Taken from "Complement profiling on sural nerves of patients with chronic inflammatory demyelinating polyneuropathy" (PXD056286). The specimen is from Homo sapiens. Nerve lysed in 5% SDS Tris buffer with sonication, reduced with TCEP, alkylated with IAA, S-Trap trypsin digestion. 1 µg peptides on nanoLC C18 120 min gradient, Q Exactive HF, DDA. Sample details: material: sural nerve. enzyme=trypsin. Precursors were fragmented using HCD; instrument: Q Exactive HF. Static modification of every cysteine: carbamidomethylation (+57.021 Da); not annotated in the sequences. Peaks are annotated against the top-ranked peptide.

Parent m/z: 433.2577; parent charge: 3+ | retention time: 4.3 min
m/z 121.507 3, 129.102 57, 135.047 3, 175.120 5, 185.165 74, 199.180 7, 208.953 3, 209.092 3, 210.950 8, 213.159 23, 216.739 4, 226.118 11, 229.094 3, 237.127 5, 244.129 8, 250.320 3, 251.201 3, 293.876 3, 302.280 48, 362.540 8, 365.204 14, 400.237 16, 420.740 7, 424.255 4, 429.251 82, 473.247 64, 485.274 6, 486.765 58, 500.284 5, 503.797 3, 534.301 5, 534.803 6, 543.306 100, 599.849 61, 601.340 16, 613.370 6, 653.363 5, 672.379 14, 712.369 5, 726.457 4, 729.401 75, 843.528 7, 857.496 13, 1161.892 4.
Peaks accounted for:
- 175.120: y(1)+ +R
- 473.247: y(4)+ +PNS
- 237.127: y(4)++
- 601.340: y(5)+ +K
- 672.379: y(6)+ +A
- 729.401: y(7)+ +G
- 365.204: y(7)++
- 857.496: y(8)+ +K
- 429.251: y(8)++
- 486.765: y(9)++ +D
- 543.306: y(10)++ +L
- 362.540: y(10)+++
- 599.849: y(11)++ +L
- 400.237: y(11)+++
- 213.159: b(2)+ +VL
- 712.369: y(7)-NH3+
- 420.740: y(8)-NH3++
- 534.301: y(10)-H2O++
- 185.165: a(2)+
- 244.129: DK internal
- 534.803: y(10)-H2O++ iso1
Leading candidate: VLLDKGAKPNSR
Confidence: 0.99
Mods: none
Precursor error: -0.1 ppm
Backbone bonds with an ion: 9 of 11
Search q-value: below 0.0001
Protein's organism: Homo sapiens
Order not shown by the fragments: P9-S11